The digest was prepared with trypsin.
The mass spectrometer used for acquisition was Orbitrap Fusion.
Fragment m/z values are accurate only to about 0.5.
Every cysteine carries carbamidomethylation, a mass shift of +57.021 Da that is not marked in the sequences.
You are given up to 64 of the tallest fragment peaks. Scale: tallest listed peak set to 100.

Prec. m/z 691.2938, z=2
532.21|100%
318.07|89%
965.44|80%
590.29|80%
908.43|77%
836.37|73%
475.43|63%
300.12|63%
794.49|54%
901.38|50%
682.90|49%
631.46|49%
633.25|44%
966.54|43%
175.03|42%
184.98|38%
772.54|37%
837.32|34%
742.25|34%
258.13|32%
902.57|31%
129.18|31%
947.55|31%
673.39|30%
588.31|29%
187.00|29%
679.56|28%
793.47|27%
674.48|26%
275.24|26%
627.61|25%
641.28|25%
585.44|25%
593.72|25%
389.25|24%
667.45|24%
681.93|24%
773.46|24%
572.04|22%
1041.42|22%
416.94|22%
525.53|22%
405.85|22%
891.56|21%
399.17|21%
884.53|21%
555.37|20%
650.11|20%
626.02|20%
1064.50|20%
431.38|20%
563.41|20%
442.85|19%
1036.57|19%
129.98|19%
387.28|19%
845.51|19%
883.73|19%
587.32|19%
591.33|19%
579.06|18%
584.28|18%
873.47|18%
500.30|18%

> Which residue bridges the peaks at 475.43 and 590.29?
Delta = 114.86; match: aspartate (D) (residue mass 115.03).

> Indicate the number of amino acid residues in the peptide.
The peptide has 12 residues.

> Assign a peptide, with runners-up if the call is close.
1. DSDVEM[Oxidation]VDAEQK	99%

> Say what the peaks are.
ion	m/z
y1-H2O	129.18
a2	175.03
b2-H2O	184.98
y2	275.24
b3-H2O	300.12
b3	318.07
y3-NH3	387.28
a4	389.25
b4-H2O	399.17
y4	475.43
y5	590.29
y5 13C	591.33
y7	836.37
y7 13C	837.32
y8	965.44
y8 13C	966.54
y9	1064.50

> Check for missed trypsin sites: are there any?
The peptide contains none.

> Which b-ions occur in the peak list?
b3.

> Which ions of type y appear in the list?
y2, y4, y5, y7, y8 and y9.